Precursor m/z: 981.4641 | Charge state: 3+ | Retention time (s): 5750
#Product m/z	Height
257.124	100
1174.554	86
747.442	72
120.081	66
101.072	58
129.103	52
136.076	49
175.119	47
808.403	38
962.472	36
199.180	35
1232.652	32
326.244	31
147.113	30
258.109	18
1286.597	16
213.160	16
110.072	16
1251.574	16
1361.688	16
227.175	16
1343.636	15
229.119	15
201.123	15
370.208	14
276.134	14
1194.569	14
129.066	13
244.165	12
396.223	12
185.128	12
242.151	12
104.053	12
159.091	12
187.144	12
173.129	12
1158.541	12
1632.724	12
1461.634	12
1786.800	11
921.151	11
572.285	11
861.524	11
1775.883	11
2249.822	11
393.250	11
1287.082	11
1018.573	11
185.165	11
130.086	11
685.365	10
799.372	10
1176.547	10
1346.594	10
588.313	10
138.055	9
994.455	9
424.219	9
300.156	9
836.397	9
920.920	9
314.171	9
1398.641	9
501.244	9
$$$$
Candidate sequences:
1) AGQLADALSQFHAAVDGDPDNYIAYYR with an M+1 precursor (80%)
2) AGQLADALSQ[Deamidated]FHAAVDGDPDNYIAYYR (10%)
A deamidated peptide is hard to tell from a heavier isotope of the unmodified one.
Protein match: DnaJ homolog subfamily C member 3 (DNAJC3, Q13217); Taxon: Homo sapiens
Peak identities (top candidate):
175.12,y1
501.24,y3
572.29,y4
685.37,y5
962.47,y7
1174.55,y9
1346.59,y11
1461.63,y12
1286.60,y23^2+
129.07,b2
257.12,b3
370.21,b4
1398.64,y25-NH3^2+
424.22,b5-NH3
1176.55,b23-H2O^2+
101.07,a2
173.13,internal-LS-CO
185.13,internal-LA
201.12,internal-LS
242.15,internal-QL
258.11,internal-ADA
276.13,internal-QF
300.16,internal-LAD
110.07,Imm-H
120.08,Imm-F
136.08,Imm-Y

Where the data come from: Sample: Homo sapiens. The spectra were recorded with HCD fragmentation.